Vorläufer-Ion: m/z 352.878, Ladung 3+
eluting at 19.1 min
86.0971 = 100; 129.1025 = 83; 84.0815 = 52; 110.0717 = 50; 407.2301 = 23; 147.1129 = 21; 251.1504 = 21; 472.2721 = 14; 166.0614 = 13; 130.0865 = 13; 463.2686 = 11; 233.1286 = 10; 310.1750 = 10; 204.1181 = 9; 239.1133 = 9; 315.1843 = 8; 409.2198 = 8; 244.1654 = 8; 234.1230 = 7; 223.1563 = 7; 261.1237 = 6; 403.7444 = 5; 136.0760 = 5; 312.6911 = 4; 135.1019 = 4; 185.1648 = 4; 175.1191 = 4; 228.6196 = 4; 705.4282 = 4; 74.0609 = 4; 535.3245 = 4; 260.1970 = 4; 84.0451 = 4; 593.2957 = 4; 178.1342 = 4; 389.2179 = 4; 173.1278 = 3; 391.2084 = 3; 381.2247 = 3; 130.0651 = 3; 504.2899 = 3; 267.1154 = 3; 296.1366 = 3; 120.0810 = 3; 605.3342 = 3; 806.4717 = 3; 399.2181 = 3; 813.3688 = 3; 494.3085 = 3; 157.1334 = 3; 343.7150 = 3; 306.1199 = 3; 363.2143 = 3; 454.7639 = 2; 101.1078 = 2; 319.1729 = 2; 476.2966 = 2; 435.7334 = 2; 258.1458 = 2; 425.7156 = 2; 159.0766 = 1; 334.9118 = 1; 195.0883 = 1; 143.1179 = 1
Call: IHTGIKPYK [0.95]; LHTGIKPYK [0.05]
Modifications: none | Theoretical neutral mass: 1055.6128 Da | Residues whose order the peaks leave open: none
Marked peaks (best match): y1(2+) 74.0609 | imm. K-NH3 84.0815 | imm. L/I 86.0971 | imm. K 101.1078 | imm. H 110.0717 | y1-H2O 129.1025 | y1-NH3 130.0865 | imm. Y 136.0760 | y1 147.1129 | internal TG 159.0766 | y3(2+) 204.1181 | a2 223.1563 | internal PY-CO 233.1286 | internal HT 239.1133 | b2 251.1504 | internal PY 261.1237 | internal HTG 296.1366 | y2 310.1750 | y8(3+) 315.1843 | a4 381.2247 | y3-H2O 389.2179 | b4-H2O 391.2084 | y7(2+) 403.7444 | y3 407.2301 | b4 409.2198 | y8-H2O(2+) 463.2686 | y8(2+) 472.2721 | b5-H2O 504.2899 | y4 535.3245 | y6 705.4282 | y7 806.4717

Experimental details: Sample organism: Homo sapiens. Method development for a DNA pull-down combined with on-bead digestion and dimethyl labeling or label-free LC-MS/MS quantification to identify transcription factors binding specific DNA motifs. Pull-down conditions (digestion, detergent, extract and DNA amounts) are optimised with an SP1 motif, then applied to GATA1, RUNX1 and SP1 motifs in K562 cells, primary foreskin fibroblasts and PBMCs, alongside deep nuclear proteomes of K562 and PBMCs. The sample: method: label-free. Proteins were digested with trypsin. Ions fragmented via HCD.